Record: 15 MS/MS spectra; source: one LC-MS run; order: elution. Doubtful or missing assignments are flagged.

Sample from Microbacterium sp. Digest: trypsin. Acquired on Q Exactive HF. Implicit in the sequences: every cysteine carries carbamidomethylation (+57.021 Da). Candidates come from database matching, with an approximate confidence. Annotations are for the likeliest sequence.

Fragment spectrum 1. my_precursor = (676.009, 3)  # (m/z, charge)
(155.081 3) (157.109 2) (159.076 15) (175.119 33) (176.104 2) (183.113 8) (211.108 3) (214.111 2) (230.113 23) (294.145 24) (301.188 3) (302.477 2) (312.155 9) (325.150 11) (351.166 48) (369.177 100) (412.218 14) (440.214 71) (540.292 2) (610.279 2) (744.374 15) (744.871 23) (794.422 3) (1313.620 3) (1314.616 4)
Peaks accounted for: none made
Interpretation: unknown

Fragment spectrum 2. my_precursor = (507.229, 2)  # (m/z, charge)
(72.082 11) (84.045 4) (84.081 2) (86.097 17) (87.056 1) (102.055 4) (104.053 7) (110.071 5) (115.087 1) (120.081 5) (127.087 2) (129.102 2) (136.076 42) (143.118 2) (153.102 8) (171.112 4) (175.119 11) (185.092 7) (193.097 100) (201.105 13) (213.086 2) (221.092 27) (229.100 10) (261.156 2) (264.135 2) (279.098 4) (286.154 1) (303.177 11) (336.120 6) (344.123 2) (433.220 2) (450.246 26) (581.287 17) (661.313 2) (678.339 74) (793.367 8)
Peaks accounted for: [(175.119, "y1 +R"), (303.177, "y3 +GA"), (450.246, "y4 +F"), (581.287, "y5 +M"), (678.339, "y6 +P"), (793.367, "y7 +D"), (221.092, "b2 +GY"), (336.120, "b3 +D"), (286.154, "y3-NH3"), (433.220, "y4-NH3"), (661.313, "y6-NH3"), (193.097, "a2"), (185.092, "int DP-CO"), (201.105, "int PM-CO"), (213.086, "int DP"), (229.100, "int PM"), (279.098, "int YD"), (104.053, "immonium M"), (120.081, "immonium F"), (136.076, "immonium Y")]
Interpretation: GYDPMFGAR (90%)

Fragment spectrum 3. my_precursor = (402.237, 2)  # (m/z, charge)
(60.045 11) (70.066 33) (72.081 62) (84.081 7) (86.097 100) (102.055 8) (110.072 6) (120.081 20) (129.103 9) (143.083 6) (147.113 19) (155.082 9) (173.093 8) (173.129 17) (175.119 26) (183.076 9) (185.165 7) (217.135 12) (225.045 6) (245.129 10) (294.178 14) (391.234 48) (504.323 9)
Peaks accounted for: [(147.113, "y1 +K"), (294.178, "y2 +F"), (391.234, "y3 +P"), (504.323, "y4 +L"), (129.103, "y1-H2O"), (183.076, "b2-H2O"), (102.055, "a1"), (173.093, "a2"), (217.135, "int PF-CO"), (245.129, "int PF"), (70.066, "immonium P"), (72.081, "immonium V"), (84.081, "immonium K-NH3"), (86.097, "immonium L/I"), (120.081, "immonium F")]
Interpretation: EAVLPFK (80%)

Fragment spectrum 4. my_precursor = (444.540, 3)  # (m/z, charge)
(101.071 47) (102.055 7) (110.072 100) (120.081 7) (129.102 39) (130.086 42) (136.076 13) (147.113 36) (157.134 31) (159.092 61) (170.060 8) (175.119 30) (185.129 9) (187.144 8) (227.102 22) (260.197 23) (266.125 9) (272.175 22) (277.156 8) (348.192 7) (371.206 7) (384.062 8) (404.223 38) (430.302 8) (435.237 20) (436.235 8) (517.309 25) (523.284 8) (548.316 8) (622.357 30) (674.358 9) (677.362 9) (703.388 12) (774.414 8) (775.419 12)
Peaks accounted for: none made
Interpretation: unassigned

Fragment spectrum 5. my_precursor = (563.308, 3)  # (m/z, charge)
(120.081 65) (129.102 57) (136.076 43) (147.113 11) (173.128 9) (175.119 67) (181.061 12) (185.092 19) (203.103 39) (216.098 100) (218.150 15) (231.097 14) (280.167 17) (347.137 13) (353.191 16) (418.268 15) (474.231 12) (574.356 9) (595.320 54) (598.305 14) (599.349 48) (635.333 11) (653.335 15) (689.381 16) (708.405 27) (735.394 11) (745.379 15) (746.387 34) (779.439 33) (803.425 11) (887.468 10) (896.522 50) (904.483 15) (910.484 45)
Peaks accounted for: none made
Interpretation: unidentified

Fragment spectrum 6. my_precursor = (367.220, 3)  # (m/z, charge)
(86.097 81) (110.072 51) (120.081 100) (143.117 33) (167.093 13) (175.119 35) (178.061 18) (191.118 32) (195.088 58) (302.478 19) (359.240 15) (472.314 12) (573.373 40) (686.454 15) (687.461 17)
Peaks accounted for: [(175.119, "y1 +R"), (359.240, "y3 +AI"), (573.373, "y5 +TL"), (686.454, "y6 +L"), (191.118, "a2"), (167.093, "int GH-CO"), (195.088, "int GH"), (86.097, "immonium L/I"), (110.072, "immonium H"), (120.081, "immonium F"), (687.461, "y6 13C")]
Interpretation: AFGHLTLAIR picked at isotope +1 (80%); else TPSGIATLALR (10%)

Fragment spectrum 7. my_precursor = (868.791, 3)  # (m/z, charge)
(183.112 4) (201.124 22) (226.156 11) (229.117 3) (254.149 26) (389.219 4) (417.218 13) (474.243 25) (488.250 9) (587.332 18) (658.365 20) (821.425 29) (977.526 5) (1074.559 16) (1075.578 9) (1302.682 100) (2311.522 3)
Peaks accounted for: none made
Interpretation: no reliable match

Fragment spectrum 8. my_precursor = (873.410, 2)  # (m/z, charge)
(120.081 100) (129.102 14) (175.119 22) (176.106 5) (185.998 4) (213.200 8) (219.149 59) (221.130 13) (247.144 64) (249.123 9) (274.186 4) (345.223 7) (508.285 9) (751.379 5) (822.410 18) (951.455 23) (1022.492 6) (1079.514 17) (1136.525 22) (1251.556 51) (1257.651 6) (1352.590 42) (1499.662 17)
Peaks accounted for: none made
Interpretation: no reliable match

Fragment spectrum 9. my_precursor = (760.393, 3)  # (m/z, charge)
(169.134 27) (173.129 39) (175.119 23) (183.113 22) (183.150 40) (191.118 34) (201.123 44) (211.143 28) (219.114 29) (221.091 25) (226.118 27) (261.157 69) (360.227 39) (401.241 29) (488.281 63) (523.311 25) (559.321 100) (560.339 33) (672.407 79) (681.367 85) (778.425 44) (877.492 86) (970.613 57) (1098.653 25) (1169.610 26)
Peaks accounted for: none made
Interpretation: no confident match

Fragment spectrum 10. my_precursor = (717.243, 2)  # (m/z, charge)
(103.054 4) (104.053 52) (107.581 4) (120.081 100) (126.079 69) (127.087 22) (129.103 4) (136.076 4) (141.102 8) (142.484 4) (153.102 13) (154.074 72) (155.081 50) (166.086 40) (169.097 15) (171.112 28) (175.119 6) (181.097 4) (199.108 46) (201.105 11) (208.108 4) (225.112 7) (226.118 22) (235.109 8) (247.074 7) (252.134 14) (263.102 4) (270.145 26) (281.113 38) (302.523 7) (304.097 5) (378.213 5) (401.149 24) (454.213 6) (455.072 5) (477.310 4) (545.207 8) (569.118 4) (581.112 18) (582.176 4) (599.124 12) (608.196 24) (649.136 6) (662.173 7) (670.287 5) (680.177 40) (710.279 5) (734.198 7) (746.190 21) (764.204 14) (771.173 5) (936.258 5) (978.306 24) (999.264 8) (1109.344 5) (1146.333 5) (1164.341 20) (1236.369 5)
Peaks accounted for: none made
Interpretation: not identified

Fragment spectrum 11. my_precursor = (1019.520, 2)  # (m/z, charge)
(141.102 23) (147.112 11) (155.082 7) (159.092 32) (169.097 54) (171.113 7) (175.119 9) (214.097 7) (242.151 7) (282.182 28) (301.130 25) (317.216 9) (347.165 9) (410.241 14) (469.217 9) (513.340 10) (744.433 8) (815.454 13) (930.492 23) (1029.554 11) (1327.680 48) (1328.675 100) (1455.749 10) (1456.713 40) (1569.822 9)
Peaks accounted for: none made
Interpretation: no peptide assigned

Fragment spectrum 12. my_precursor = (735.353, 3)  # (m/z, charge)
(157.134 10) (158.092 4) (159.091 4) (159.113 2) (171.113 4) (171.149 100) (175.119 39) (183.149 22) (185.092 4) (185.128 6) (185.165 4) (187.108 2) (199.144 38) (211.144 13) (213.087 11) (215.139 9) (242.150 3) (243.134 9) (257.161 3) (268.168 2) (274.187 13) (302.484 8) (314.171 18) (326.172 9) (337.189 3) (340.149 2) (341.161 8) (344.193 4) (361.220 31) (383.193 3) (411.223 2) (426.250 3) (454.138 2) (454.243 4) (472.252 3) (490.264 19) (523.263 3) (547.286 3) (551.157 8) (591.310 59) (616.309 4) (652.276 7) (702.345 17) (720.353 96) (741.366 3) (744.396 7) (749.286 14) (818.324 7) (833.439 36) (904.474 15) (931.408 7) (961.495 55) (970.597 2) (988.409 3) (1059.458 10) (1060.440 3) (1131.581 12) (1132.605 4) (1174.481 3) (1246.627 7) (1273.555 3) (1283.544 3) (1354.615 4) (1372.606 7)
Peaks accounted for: none made
Interpretation: unknown

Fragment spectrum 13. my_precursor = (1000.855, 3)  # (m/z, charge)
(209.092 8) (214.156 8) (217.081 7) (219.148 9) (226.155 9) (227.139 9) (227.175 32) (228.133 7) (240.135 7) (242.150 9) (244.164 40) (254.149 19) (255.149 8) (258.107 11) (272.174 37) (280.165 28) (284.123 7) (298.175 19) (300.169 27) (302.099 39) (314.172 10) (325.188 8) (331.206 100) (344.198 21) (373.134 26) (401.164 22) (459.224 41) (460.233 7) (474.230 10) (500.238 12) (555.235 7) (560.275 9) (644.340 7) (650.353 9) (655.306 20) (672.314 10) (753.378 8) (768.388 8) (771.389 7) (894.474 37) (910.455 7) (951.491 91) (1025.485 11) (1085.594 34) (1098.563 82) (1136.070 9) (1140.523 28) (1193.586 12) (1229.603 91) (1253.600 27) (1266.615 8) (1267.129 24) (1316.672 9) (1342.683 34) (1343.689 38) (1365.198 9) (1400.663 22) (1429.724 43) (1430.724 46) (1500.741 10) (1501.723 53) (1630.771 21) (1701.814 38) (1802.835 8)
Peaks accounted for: none made
Interpretation: no confident match
Part of the spectrum fits: VVDGEASLMFGPFATFSPK, charge 2, m/z 1000.50; its peaks: y2 244.164, b3 314.172, b5 500.238, y6 650.353, b8 771.389, y8 894.474, y9 951.491, y10 1098.563, y11 1229.603, y12 1342.683, y13 1429.724

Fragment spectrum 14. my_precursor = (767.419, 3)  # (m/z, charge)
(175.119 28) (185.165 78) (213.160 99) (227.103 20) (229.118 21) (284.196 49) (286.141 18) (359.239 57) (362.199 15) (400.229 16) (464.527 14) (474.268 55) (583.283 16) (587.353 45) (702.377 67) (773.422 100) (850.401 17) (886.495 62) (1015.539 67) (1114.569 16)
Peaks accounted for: none made
Interpretation: none found

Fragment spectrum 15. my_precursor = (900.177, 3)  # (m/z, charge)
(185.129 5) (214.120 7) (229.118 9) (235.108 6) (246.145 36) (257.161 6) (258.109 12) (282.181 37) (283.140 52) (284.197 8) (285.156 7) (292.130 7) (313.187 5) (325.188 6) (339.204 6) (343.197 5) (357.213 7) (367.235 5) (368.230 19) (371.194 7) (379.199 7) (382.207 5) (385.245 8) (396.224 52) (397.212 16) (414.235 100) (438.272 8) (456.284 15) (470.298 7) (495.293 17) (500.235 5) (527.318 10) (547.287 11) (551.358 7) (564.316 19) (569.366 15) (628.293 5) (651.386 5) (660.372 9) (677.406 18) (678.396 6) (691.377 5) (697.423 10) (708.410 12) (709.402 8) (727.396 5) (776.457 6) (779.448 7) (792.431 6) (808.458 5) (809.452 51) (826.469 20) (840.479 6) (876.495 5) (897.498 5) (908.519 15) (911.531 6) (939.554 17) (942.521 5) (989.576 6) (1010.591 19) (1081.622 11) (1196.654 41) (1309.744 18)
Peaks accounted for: none made
Interpretation: unknown